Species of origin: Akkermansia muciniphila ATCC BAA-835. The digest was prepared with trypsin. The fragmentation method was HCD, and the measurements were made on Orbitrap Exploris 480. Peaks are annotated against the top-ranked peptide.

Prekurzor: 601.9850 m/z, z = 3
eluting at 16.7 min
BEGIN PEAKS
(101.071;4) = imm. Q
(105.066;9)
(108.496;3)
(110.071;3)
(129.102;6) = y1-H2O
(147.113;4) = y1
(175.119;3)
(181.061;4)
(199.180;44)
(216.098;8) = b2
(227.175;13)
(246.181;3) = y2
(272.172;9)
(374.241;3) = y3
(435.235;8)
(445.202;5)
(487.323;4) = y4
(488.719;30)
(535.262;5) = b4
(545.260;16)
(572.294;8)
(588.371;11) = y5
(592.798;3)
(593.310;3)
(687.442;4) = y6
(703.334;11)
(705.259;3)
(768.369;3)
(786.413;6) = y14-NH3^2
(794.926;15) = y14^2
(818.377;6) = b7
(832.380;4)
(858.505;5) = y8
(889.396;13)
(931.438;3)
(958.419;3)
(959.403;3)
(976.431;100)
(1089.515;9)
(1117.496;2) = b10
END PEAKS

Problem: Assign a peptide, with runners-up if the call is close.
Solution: SQYRPGEQGNVTIQVK (prob. 0.99)
Another precursor seems to contribute: IISGEMHYPR/2 at m/z 601.80, with y1 175.119, b2 227.175, y2 272.172, y3 435.235, y4 572.294, y5 703.334, b7 768.369, y6 832.380, y7 889.396, b8 931.438, y8 976.431, y9 1089.515